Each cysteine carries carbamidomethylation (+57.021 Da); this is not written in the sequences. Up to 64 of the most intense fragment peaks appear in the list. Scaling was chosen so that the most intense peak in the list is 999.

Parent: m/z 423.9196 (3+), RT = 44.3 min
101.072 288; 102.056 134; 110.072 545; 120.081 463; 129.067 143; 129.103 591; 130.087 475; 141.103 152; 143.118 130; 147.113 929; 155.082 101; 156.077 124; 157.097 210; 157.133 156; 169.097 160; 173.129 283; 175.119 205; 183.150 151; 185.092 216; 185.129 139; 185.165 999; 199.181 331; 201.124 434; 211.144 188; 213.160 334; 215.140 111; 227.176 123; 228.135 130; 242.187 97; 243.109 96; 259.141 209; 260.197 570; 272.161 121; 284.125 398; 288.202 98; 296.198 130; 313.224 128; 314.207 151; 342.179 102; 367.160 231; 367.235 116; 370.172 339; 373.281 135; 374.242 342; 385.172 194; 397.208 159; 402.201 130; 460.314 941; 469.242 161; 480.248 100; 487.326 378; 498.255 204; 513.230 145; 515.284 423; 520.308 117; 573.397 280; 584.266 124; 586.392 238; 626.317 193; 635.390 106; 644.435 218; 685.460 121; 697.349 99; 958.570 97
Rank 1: IPADTQAISLIK
Reliability: 0.99
Formula: C57H100N14O18
Calculated monoisotopic mass: 1268.7340 Da
Mass error: +2.3 ppm
Measured neutral mass: 1268.737 Da
Assignments: [(147.113, "y1"), (260.197, "y2"), (373.281, "y3"), (460.314, "y4"), (573.397, "y5"), (644.435, "y6"), (211.144, "b2"), (397.208, "b4"), (498.255, "b5"), (626.317, "b6"), (697.349, "b7"), (129.103, "y1-H2O"), (130.087, "y1-NH3"), (242.187, "y2-H2O"), (314.207, "y6-NH3++"), (480.248, "b5-H2O"), (183.150, "a2"), (272.161, "internal AIS"), (284.125, "internal PAD"), (385.172, "internal PADT"), (513.230, "internal PADTQ"), (584.266, "internal PADTQA"), (101.072, "imm(Q)")]

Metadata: Digest: trypsin. Method used for fragmentation: HCD.